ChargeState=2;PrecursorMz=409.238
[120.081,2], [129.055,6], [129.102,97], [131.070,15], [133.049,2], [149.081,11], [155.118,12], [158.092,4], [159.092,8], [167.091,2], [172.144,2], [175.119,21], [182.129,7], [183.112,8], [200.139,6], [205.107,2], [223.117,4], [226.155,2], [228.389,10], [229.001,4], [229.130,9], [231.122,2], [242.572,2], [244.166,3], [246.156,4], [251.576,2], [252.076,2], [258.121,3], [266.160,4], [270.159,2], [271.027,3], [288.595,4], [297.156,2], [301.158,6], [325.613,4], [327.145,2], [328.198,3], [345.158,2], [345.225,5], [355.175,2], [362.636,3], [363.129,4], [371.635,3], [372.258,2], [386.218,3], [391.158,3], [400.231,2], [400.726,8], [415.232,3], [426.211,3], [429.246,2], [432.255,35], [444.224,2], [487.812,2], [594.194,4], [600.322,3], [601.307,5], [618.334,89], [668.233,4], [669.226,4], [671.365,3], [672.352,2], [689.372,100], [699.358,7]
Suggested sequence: KAWSVAR
Est. probability: 99%
Calculated monoisotopic mass: 816.4606 Da | Share of listed intensity explained: 58% | Bonds covered: 6 of 6 | Species: Bos taurus | Precursor neutral mass: 816.461 Da | Order taken from the database: none
Peak labels: 175.119 -> y1 | 246.156 -> y2 | 345.225 -> y3 | 432.255 -> y4 | 618.334 -> y5 | 689.372 -> y6 | 200.139 -> b2 | 386.218 -> b3 | 158.092 -> y1-17 | 229.130 -> y2-17 | 328.198 -> y3-17 | 415.232 -> y4-17 | 600.322 -> y5-18 | 601.307 -> y5-17 | 301.158 -> y5-17^2 | 671.365 -> y6-18 | 672.352 -> y6-17 | 182.129 -> b2-18 | 183.112 -> b2-17 | 172.144 -> a2 | 400.231 -> precursor-18^2 | 400.726 -> precursor-17^2 | 258.121 -> int AW | 444.224 -> int AWSV | 159.092 -> imm W

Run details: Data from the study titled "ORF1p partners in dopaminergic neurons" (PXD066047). Species in the dataset: Homo sapiens and Mus musculus. Lysates of differentiated neurons immunoprecipitated with antibody-coupled magnetic beads (ORF1p or IgG), on-bead trypsin/LysC digestion, C18 StageTip cleanup; nanoLC C18 50 cm, Orbitrap Exploris 480, DDA (LUHMES) or DIA (MN9D). Sample conditions: material: differentiated dopaminergic neurons. Enzymatic digestion was performed using trypsin. Data were collected with HCD fragmentation on Orbitrap Exploris 480.